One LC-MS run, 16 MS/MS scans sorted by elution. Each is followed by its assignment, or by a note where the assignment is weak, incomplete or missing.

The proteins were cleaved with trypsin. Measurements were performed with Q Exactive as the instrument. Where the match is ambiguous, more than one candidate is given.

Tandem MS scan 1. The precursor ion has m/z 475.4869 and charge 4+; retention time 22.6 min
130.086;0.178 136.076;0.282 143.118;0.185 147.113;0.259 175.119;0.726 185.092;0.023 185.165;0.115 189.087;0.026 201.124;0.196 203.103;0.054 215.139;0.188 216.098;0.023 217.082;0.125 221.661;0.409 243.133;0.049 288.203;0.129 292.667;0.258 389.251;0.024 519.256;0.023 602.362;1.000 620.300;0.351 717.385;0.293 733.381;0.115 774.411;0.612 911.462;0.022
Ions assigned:
  175.119 y1 +R
  602.362 y5
  717.385 y6 +N(deam)
  774.411 y7 +G
  911.462 y8 +H
  292.667 b5++
  216.098 int(SQ)
Possible identities:
* RGRVDGM(ox)EAHGN(deam)SQIVR, 90%
Modifications: oxidation on M7 and deamidation on N12; Molecular formula: C75H127N29O27S; Mass error: +0.4 ppm; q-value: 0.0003

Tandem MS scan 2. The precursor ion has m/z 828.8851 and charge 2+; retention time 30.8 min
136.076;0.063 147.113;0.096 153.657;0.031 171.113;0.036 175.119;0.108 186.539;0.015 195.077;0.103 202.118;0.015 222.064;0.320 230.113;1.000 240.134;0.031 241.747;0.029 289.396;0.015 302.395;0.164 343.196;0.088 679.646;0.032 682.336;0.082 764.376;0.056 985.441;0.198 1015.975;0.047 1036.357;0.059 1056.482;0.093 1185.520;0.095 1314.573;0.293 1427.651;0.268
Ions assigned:
  147.113 y1 +K
  682.336 y5
  985.441 y8 +TSD
  1056.482 y9 +A
  230.113 a2
  343.196 a3
  136.076 imm(Y)
Possible identities:
* QQ(deam)IETATSDYDKEK, 50%
* Q(deam)QIETATSDYDKEK, 25%
* other, 25%

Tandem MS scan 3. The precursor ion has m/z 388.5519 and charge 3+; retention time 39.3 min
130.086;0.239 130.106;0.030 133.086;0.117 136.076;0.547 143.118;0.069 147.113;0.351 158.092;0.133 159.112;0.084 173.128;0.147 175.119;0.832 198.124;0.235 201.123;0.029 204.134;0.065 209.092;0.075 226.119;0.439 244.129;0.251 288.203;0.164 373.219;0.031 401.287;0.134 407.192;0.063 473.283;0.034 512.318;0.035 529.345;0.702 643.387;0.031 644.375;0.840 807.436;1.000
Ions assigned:
  175.119 y1 +R
  288.203 y2 +L
  401.287 y3 +L
  529.345 y4 +Q
  644.375 y5 +N(deam)
  807.436 y6 +Y
  158.092 y1-NH3
  512.318 y4-NH3
  201.123 a2
  244.129 int(N(deam)K)
  407.192 int(N(deam)KY)
  136.076 imm(Y)
Possible identities:
* IN(deam)KYN(deam)QLLR, 95%
Modifications: deamidation on N2 and deamidation on N5; Molecular formula: C52H86N14O16; Mass error: -0.6 ppm; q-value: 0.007

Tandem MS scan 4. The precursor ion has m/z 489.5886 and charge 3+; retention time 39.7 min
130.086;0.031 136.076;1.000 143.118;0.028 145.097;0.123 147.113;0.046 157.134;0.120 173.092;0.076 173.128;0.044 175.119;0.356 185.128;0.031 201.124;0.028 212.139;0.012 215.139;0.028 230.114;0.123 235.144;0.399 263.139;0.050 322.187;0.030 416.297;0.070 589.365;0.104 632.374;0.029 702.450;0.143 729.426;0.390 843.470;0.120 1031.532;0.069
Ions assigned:
  175.119 y1 +R
  416.297 y3 +LK
  632.374 y5 +TD
  729.426 y6 +P
  843.470 y7 +N
  1031.532 y9 +GM
  263.139 b2 +YV
  235.144 a2
  145.097 int(TA-CO)
  173.092 int(TA)
  173.128 int(VT-CO)
  201.124 int(VT)
  230.114 int(TAG)
  136.076 imm(Y)
Possible identities:
* YVTAGMNPTDLKR via the M+1 peak, 99%
Modifications: none; Molecular formula: C63H104N18O20S; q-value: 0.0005

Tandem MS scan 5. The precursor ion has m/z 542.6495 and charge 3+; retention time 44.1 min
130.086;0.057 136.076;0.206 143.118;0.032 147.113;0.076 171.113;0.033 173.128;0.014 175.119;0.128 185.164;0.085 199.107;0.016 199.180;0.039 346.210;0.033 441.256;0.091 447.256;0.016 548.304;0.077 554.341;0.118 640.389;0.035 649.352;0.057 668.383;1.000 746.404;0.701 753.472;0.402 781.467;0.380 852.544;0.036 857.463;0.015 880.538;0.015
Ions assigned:
  147.113 y1 +K
  346.210 y4 +GAA
  447.256 y5 +T
  441.256 b5
  554.341 b6 +L
  668.383 b7 +N
  781.467 b8 +I
  880.538 b9 +V
  130.086 y1-NH3
  640.389 a7
  753.472 a8
  852.544 a9
Possible identities:
* ARAAALNIVPNSTGAAK via the M+1 peak, 90%
Modifications: none; Molecular formula: C69H121N23O22; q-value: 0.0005

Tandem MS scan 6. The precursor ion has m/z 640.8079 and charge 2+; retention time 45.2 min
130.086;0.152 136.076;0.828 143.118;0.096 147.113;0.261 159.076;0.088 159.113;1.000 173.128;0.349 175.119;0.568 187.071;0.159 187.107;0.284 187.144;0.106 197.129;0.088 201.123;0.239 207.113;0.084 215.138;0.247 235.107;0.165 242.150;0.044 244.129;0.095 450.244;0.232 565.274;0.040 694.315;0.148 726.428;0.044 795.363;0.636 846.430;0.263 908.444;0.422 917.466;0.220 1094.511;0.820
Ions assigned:
  175.119 y1 +R
  450.244 y3 +QF
  565.274 y4 +N(deam)
  694.315 y5 +E
  795.363 y6 +T
  908.444 y7 +L
  1094.511 y9 +GE
  187.107 b2 +SV
  244.129 b3 +G
  159.113 a2
  159.076 int(GE-CO)
  187.071 int(GE)
  187.144 int(LT-CO)
  197.129 int(LT-H2O)
  215.138 int(LT)
Possible identities:
* SVGELTEN(deam)QFR, 95%
Modifications: deamidation on N8; Molecular formula: C54H85N15O21; Mass error: -2.5 ppm; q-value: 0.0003

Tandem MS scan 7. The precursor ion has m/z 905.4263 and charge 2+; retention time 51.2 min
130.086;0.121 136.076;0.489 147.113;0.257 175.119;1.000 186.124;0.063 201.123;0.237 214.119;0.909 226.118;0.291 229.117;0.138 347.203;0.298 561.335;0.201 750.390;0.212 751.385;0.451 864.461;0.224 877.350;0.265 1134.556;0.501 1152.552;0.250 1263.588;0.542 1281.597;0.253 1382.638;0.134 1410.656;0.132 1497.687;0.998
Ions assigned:
  175.119 y1 +R
  347.203 y3 +AT
  751.385 y7
  864.461 y8 +I
  1152.552 y10 +C(cam)Q
  1281.597 y11 +E
  1382.638 y12 +T
  1497.687 y13 +N(deam)
  214.119 b2 +VN
  1134.556 y10-H2O
  1263.588 y11-H2O
  186.124 a2
Possible identities:
* VNVN(deam)TEC(cam)QIAFAN(deam)ATR, 98%
Modifications: deamidation on N4, carbamidomethylation on C7 and deamidation on N13; Molecular formula: C75H120N22O28S; Mass error: +1.0 ppm; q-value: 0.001

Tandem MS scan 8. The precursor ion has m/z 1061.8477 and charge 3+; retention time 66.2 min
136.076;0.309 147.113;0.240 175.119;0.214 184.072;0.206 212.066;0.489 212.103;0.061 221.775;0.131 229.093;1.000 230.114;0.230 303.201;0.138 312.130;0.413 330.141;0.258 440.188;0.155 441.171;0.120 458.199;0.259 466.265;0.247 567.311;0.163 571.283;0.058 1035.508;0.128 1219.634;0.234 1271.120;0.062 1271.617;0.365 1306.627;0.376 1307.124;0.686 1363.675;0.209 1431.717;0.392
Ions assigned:
  147.113 y1 +K
  303.201 y3 +GV
  466.265 y4 +Y
  567.311 y5 +T
  1035.508 y9
  1219.634 y11 +LA
  1431.717 y13 +PD
  1271.120 y23++
  1306.627 y24++ +A
  229.093 b2 +NN
  330.141 b3 +T
  458.199 b4 +Q
  571.283 b5 +I
  212.066 b2-NH3
  312.130 b3-H2O
  440.188 b4-H2O
  441.171 b4-NH3
  212.103 int(TQ-H2O)
  230.114 int(TQ)
  136.076 imm(Y)
  1271.617 y23++ isotope
  1307.124 y24++ isotope
Possible identities:
* NNTQIASGVTETTYRDPDLATGFYTYGVK via the M+1 peak, 90%
Modifications: none; Molecular formula: C140H212N36O49; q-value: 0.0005

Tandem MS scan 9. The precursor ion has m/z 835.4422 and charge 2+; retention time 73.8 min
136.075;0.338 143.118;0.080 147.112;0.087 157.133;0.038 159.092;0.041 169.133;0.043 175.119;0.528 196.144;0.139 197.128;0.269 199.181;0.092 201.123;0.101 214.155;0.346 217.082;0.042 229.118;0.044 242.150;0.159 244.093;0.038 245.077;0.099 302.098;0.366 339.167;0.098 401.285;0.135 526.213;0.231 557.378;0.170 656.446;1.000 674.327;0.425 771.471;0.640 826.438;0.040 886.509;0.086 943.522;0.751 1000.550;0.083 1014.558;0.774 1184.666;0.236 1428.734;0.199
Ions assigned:
  175.119 y1 +R
  401.285 y3 +LL
  557.378 y5 +GV
  656.446 y6 +V
  771.471 y7 +N(deam)
  943.522 y9 +GD
  1014.558 y10 +A
  1184.666 y12 +GL
  1428.734 y14 +DE
  242.150 b2 +QL
  339.167 b3-H2O
  526.213 b5-NH3
  214.155 a2
  826.438 precursor-H2O++
  201.123 int(LD-CO)
  217.082 int(DE-CO)
  229.118 int(LD)
  244.093 int(AGD)
  245.077 int(DE)
  302.098 int(DEG)
Possible identities:
* QLDEGLAGDN(deam)VGVLLR, 99%
Modifications: deamidation on N10; Molecular formula: C71H120N20O26; Mass error: +0.9 ppm; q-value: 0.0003

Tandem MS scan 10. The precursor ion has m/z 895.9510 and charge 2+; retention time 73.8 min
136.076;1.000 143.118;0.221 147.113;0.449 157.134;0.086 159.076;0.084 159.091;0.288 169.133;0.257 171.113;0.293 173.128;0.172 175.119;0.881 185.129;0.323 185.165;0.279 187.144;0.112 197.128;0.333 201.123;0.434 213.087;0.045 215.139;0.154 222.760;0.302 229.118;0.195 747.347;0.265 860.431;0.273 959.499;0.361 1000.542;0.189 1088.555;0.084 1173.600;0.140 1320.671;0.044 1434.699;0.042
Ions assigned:
  175.119 y1 +R
  747.347 y7
  860.431 y8 +I
  959.499 y9 +V
  1173.600 y11 +DV
  1320.671 y12 +F
  1434.699 y13 +N
Possible identities:
* AGNLNFDVVIASPDAMR via the M+1 peak, 90%
Modifications: none; Molecular formula: C77H124N22O25S; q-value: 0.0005

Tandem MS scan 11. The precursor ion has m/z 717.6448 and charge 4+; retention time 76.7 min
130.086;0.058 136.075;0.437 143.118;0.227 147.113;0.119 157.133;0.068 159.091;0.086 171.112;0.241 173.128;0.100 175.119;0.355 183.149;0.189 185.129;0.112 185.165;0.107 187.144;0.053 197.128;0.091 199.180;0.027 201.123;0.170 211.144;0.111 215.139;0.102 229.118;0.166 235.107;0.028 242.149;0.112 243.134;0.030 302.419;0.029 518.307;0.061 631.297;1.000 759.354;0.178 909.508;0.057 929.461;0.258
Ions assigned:
  175.119 y1 +R
  631.297 y5
  759.354 y6 +Q
  929.461 y8 +GL
  171.112 b2 +VA
  242.149 b3 +A
  143.118 a2
  173.128 int(VT-CO)
  183.149 int(PL-CO)
  201.123 int(VT)
  211.144 int(PL)
Possible identities:
* VAAETPEKIFKVTVDPLVGLQPC(cam)QAR via the M+1 peak, 60%
* other, 40%

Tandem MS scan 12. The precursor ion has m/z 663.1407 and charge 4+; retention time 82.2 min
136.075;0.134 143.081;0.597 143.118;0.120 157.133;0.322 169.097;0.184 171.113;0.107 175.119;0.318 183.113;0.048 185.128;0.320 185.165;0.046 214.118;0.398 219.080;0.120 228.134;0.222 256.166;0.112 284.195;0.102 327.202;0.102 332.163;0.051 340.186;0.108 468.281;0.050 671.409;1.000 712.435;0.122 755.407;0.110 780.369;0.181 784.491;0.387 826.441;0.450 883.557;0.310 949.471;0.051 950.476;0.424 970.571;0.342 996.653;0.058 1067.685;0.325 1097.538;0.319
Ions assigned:
  671.409 y6
  784.491 y7 +L
  883.557 y8 +V
  996.653 y9 +L
  143.081 b2 +AA
  214.118 b3 +A
  327.202 b4 +L
  256.166 int(AAL)
  340.186 int(LPE)
  468.281 int(PELK)
Possible identities:
* AAALN(deam)IVPTSTGAARAVSLVLPELKGK via the M+1 peak, 80%
* AAALNIVPTSTGAARAVSLVLPELKGK via the M+2 peak, 10%
Either deamidation, or the instrument picked a heavier isotope.

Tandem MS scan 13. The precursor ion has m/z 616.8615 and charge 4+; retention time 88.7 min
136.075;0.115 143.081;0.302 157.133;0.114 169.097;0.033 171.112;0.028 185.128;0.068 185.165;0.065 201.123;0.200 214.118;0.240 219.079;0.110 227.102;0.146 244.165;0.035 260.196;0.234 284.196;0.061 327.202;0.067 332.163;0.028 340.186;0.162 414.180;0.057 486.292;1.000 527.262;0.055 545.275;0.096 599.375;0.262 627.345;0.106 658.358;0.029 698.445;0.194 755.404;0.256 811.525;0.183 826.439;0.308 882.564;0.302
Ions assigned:
  260.196 y2 +LK
  486.292 y4 +PE
  599.375 y5 +L
  698.445 y6 +V
  811.525 y7 +L
  143.081 b2 +AA
  214.118 b3 +A
  327.202 b4 +L
  157.133 int(AL-CO)
  171.112 int(AV)
  185.128 int(AL)
  201.123 int(SL)
  227.102 int(PE)
  340.186 int(LPE)
Possible identities:
* AAALN(deam)IVPTSTGAARAVSLVLPELK via the M+1 peak, 80%
* AAALNIVPTSTGAARAVSLVLPELK via the M+2 peak, 5%
Either deamidation, or the instrument picked a heavier isotope.

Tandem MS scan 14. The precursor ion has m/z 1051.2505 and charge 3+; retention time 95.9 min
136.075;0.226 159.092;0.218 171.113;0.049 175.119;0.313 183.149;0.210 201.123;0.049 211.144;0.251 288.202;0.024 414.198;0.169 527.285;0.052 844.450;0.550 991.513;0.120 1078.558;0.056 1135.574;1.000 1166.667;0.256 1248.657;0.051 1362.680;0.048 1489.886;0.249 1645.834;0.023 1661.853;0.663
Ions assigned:
  175.119 y1 +R
  288.202 y2 +I
  844.450 y7
  991.513 y8 +F
  1078.558 y9 +S
  1135.574 y10 +G
  1248.657 y11 +I
  1661.853 y15
  1166.667 b10
  1489.886 b13 +PLL
  171.113 int(IG)
  183.149 int(LP-CO)
  211.144 int(LP)
  414.198 int(PTTN)
  527.285 int(PTTNI)
  159.092 imm(W)
Possible identities:
* IKAQQAWLNLPLLPTTNIGSFPQTTEIR via the M+1 peak, 90%
Modifications: none; Molecular formula: C144H232N38O41; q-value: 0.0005

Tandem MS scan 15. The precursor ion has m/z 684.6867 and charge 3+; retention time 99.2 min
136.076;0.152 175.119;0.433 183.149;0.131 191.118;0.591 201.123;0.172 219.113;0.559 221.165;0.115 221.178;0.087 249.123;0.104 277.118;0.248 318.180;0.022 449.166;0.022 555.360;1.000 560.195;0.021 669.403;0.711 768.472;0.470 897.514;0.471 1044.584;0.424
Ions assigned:
  175.119 y1 +R
  555.360 y5
  669.403 y6 +N
  768.472 y7 +V
  897.514 y8 +E
  1044.584 y9 +F
  219.113 b2 +AF
  318.180 b3 +V
  191.118 a2
  249.123 int(FE-CO)
  277.118 int(FE)
  449.166 int(N(deam)DFA)
Possible identities:
* AFVEN(deam)DFALFEVNPLAVR, 85%
* other, 15%
Modifications: deamidation on N5; Molecular formula: C96H142N22O28; Mass error: +0.9 ppm

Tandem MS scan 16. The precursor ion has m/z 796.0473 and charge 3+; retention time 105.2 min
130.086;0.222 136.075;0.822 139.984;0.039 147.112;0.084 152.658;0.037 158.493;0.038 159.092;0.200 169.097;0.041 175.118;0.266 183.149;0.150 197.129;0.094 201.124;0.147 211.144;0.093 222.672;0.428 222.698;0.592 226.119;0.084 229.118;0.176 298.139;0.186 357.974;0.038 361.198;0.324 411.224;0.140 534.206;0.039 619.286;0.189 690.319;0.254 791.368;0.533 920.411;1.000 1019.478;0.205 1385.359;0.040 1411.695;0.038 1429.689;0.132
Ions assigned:
  175.118 y1 +R
  361.198 y2 +W
  619.286 y4 +EE
  690.319 y5 +A
  791.368 y6 +T
  920.411 y7 +E
  1019.478 y8 +V
  1429.689 y12
  1411.695 y12-H2O
  169.097 int(PA)
  183.149 int(IP-CO)
  201.124 int(DI-CO)
  211.144 int(IP)
  229.118 int(DI)
  298.139 int(PAE)
  411.224 int(IPAE)
  136.075 imm(Y)
  159.092 imm(W)
Possible identities:
* GTTFTYGDIPAELVETAEEWR via the M+1 peak, 90%
Modifications: none; Molecular formula: C107H157N25O37; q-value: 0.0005